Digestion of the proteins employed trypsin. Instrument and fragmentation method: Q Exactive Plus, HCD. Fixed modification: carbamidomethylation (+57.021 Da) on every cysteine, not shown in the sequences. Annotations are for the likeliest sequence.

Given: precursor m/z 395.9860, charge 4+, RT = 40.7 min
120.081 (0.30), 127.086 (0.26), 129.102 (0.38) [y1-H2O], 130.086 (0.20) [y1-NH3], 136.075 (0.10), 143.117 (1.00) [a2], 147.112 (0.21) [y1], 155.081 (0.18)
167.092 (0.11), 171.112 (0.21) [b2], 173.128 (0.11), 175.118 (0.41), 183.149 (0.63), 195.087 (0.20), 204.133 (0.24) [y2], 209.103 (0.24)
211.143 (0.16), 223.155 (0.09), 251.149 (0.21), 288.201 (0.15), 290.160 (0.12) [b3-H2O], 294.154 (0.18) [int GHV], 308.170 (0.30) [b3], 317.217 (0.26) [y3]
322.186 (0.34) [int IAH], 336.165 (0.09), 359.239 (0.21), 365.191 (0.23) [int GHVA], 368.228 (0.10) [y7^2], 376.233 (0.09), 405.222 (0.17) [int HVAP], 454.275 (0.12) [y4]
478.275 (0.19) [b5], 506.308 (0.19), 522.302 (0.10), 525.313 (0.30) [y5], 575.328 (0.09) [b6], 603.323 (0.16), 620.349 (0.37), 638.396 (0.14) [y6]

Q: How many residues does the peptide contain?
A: 16 residues in total.

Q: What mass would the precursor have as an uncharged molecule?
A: That works out to 1579.915 Da: (m/z − 1.00728) × 4.

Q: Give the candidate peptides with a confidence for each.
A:
1. IGHVAPLTGPIAHLGK, probability 99%

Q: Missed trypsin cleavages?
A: No, none.

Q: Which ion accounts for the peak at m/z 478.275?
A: The peak at m/z 478.275 is b5: the first 5 residues (IGHVA), charge 1+.